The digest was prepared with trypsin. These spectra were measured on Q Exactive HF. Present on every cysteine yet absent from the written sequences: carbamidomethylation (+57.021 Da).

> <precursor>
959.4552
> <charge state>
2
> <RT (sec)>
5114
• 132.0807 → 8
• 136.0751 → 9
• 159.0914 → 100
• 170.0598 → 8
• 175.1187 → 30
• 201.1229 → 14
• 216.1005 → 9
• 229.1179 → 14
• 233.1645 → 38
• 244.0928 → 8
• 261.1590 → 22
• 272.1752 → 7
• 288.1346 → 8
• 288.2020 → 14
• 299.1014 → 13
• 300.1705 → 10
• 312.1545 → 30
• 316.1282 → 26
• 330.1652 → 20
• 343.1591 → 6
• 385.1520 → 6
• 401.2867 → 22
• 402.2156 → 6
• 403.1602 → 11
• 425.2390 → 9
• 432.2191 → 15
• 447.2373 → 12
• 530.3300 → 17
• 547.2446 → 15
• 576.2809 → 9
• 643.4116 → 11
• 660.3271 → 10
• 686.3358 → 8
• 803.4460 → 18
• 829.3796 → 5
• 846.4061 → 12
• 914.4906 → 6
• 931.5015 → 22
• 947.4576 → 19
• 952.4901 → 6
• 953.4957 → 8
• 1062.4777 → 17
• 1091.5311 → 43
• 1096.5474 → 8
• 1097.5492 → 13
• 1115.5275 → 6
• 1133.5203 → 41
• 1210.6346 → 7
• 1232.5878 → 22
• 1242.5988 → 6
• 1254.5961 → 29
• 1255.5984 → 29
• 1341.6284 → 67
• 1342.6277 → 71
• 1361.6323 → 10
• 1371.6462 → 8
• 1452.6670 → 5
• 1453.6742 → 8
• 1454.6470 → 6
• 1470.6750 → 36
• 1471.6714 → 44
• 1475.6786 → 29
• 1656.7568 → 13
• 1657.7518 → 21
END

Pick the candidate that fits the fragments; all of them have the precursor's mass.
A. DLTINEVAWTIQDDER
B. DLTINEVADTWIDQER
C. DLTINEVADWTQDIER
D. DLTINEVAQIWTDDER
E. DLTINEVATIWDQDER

Pick B, DLTINEVADTWIDQER.

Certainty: 90%
Assigned peaks: 159.0914 = Imm-W, 1133.5203 = y9, 175.1187 = y1, 312.1545 = b3-H2O, 1475.6786 = y12, 1232.5878 = y10, 330.1652 = b3, 947.4576 = y7, 1062.4777 = y8, 432.2191 = y3, 547.2446 = y4, 201.1229 = a2, 229.1179 = b2, 846.4061 = y6, 403.1602 = internal DTW, 1361.6323 = y11, 660.3271 = y5, 425.2390 = b4-H2O, 686.3358 = b6, 385.1520 = internal DTW-H2O, 343.1591 = internal NEV, 829.3796 = y6-NH3
Probably co-isolated: FLWESYCQCLELLR (2+), giving 261.1590 = b2, 288.2020 = y2, 401.2867 = y3, 447.2373 = b3, 530.3300 = y4, 576.2809 = b4, 643.4116 = y5, 803.4460 = y6, 931.5015 = y7, 1091.5311 = y8, 1254.5961 = y9, 1341.6284 = y10, 1470.6750 = y11, 1656.7568 = y12